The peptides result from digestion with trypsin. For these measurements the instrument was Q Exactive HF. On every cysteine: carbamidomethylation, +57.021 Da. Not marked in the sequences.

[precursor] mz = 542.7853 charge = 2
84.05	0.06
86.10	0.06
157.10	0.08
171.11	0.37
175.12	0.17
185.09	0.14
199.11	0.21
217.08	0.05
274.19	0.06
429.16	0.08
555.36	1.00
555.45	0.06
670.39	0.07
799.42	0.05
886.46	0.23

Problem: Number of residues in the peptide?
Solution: Length: 10 residues.

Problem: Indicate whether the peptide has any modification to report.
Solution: None to report.

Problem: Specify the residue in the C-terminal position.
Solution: The residue is arginine (R).

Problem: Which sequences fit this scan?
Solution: TPSEDPALVR
P(correct): 99%

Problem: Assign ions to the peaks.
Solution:
- E-H2O immonium, 84.05
- L/I immonium, 86.10
- internal-PS-CO, 157.10
- a2, 171.11
- y1, 175.12
- internal-PS, 185.09
- b2, 199.11
- internal-SE, 217.08
- y2, 274.19
- internal-PSED, 429.16
- y5, 555.36
- y6, 670.39
- y7, 799.42
- y8, 886.46

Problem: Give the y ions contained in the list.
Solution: y1, y2, y5, y6, y7 and y8.

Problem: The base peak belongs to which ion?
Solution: m/z 555.36 is identified as y5, representing the last 5 residues (PALVR), charge 1+.